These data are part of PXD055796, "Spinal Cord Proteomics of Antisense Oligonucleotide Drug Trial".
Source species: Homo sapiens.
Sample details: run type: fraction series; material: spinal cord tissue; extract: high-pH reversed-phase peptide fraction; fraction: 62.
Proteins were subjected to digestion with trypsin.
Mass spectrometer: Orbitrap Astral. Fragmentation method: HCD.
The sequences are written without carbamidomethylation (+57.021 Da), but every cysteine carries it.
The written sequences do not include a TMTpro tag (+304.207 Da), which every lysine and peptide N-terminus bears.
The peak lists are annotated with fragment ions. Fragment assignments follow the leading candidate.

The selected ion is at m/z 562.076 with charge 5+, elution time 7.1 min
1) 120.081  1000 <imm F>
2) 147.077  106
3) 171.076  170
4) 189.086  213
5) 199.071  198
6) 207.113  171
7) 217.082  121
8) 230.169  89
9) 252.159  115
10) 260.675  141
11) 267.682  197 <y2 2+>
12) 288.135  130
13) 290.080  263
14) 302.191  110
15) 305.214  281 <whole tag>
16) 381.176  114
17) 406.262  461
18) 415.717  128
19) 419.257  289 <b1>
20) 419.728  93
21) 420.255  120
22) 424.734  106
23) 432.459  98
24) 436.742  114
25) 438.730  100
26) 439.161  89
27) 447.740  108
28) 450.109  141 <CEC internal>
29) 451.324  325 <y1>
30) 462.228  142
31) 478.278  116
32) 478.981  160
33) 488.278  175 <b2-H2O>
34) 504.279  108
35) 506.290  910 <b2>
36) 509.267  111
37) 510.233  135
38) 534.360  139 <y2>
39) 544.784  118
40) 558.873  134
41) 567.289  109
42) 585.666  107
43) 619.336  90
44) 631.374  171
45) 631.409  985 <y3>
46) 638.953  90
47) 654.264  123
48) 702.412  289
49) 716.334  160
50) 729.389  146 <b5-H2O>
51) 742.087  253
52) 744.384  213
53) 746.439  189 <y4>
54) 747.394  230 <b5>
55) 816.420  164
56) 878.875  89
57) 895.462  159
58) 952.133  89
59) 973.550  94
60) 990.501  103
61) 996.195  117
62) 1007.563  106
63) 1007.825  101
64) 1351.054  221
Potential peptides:
- NSPGSFICECSSESTLDPT(-h2o)K: about even, 40%
Neutral mass: 2805.344 Da